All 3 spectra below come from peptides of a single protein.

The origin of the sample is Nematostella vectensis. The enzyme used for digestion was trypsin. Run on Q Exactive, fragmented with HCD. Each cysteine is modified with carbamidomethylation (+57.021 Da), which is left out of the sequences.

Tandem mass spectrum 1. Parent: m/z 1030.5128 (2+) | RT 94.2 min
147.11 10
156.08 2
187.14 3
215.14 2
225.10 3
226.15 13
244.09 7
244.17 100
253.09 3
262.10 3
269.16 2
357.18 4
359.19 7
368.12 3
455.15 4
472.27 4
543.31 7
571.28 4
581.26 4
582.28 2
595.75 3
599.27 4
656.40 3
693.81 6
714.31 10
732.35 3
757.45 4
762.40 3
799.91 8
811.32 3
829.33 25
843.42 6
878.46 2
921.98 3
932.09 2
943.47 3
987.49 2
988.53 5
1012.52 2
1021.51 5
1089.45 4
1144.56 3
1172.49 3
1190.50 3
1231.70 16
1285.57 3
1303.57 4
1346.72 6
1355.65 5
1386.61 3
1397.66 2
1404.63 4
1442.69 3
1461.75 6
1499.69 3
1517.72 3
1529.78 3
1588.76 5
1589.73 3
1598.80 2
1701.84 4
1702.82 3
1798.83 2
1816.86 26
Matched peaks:
147.11 → y1+ +K
244.17 → y2+ +P
359.19 → y3+ +D
472.27 → y4+ +L
543.31 → y5+ +A
656.40 → y6+ +L
757.45 → y7+ +T
1231.70 → y11+
1346.72 → y12+ +D
1461.75 → y13+ +D
1598.80 → y14+ +H
799.91 → y14++
843.42 → y15++ +S
943.47 → y17++ +SL
262.10 → b3+ +SSS
599.27 → b6+ +LSH
714.31 → b7+ +D
829.33 → b8+ +D
1089.45 → b10+ +PY
1190.50 → b11+ +T
595.75 → b11++
1303.57 → b12+ +L
1404.63 → b13+ +T
1517.72 → b14+ +L
1588.76 → b15+ +A
1701.84 → b16+ +L
1816.86 → b17+ +D
226.15 → y2-H2O+
244.09 → b3-H2O+
357.18 → b4-H2O+
581.26 → b6-H2O+
811.32 → b8-H2O+
1172.49 → b11-H2O+
1285.57 → b12-H2O+
1386.61 → b13-H2O+
693.81 → b13-H2O++
1499.69 → b14-H2O+
1798.83 → b17-H2O+
571.28 → a6+
1021.51 → prec-H2O++
187.14 → internal-TL-CO
215.14 → internal-TL
225.10 → internal-SH
253.09 → internal-HD
368.12 → internal-HDD
455.15 → internal-SHDD
Candidate peptides:
1. SSSLSHDDPYTLTLALDPK | near certain, 99%

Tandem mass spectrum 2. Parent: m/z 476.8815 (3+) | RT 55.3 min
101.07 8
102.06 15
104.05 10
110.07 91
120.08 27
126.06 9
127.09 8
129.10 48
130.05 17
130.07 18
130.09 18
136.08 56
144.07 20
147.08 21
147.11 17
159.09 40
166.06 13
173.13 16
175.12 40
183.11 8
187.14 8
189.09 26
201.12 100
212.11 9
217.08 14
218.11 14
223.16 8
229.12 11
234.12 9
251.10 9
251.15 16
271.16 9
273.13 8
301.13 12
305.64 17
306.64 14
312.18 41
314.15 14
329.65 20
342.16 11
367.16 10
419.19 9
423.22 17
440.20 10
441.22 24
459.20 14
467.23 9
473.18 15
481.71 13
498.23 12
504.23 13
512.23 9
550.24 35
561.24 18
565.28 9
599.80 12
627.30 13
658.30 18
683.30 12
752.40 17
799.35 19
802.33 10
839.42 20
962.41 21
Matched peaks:
175.12 → y1+ +R
312.18 → y2+ +H
441.22 → y3+ +E
627.30 → y4+ +W
314.15 → y4++
799.35 → y6+ +GD
962.41 → y7+ +Y
481.71 → y7++
550.24 → y8++ +H
367.16 → y8+++
217.08 → b2+ +DT
467.23 → b4+ +IH
802.33 → b7+ +YGD
212.11 → y3-H2O++
305.64 → y4-NH3++
189.09 → a2+
223.16 → internal-IH-CO
251.15 → internal-IH
273.13 → internal-HY-CO
301.13 → internal-HY
473.18 → internal-HYGD
102.06 → immonium E
110.07 → immonium H
136.08 → immonium Y
159.09 → immonium W
Candidate peptides:
1. DTIHYGDWEHR | near certain, 99%

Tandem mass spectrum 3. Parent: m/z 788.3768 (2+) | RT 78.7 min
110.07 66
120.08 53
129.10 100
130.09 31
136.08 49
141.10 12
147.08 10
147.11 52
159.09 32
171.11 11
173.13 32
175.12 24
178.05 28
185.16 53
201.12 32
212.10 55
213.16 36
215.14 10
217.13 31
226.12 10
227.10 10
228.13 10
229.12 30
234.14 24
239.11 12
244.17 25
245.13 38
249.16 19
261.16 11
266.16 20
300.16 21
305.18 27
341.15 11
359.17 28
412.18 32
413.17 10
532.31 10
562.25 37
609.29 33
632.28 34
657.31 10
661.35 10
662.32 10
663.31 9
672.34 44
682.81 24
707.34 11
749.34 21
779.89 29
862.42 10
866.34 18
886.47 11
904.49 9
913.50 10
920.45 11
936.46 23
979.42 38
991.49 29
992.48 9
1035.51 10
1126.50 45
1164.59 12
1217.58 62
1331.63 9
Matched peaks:
147.11 → y1+ +K
234.14 → y2+ +S
305.18 → y3+ +A
532.31 → y5+ +NI
661.35 → y6+ +E
920.45 → y8+ +MQ
991.49 → y9+ +A
1217.58 → y11+ +PE
609.29 → y11++
1331.63 → y12+ +N
245.13 → b2+ +FP
359.17 → b3+ +N
129.10 → y1-H2O+
130.09 → y1-NH3+
657.31 → y12-H2O++
217.13 → a2+
341.15 → internal-NPE
412.18 → internal-NPEA
120.08 → immonium F
Candidate peptides:
1. FPNPEAMQENIASK | near certain, 99%

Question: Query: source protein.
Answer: Glucosidase II subunit alpha (NEMVEDRAFT_v1g238696, A7RJ81).

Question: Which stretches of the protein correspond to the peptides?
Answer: FPNPEAMQENIASK (387-400), DTIHYGDWEHR (500-510), SSSLSHDDPYTLTLALDPK (760-778).

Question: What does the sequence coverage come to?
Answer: 5% (44 of 917 residues).